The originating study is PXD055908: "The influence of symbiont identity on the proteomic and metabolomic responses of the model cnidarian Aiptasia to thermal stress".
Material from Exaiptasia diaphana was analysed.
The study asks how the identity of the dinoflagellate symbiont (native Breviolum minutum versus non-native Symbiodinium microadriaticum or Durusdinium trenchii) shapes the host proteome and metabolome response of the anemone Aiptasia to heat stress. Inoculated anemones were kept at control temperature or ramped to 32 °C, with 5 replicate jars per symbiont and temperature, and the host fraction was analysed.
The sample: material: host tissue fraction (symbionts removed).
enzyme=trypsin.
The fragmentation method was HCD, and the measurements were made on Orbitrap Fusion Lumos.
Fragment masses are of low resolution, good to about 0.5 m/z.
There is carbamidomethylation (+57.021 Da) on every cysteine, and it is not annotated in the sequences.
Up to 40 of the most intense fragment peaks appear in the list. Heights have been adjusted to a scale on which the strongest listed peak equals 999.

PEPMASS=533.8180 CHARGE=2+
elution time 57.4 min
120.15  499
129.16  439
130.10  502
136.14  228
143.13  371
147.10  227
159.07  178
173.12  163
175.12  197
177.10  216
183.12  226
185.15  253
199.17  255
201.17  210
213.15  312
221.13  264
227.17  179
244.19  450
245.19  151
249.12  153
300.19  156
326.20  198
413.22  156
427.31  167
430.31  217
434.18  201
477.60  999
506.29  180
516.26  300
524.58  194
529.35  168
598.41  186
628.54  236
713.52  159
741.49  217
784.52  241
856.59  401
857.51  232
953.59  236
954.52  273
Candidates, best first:
  IPDIVVWPK, very high
PTMs: none; Monoisotopic mass: 1065.6223 Da; Explained intensity: 50%; Bonds covered: 8 of 8; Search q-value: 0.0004; Taxon: Exaiptasia diaphana; Neutral mass: 1065.621 Da; Order not shown by the fragments: none
Peak assignments: 147.10 y(1), 244.19 y(2), 430.31 y(3), 529.35 y(4), 628.54 y(5), 741.49 y(6), 856.59 y(7), 953.59 y(8), 477.60 y(8)(2+), 326.20 b(3), 129.16 y(1)-H2O, 130.10 y(1)-NH3, 227.17 y(2)-NH3, 413.22 y(3)-NH3, 183.12 a(2), 159.07 imm. W, 857.51 y(7) iso1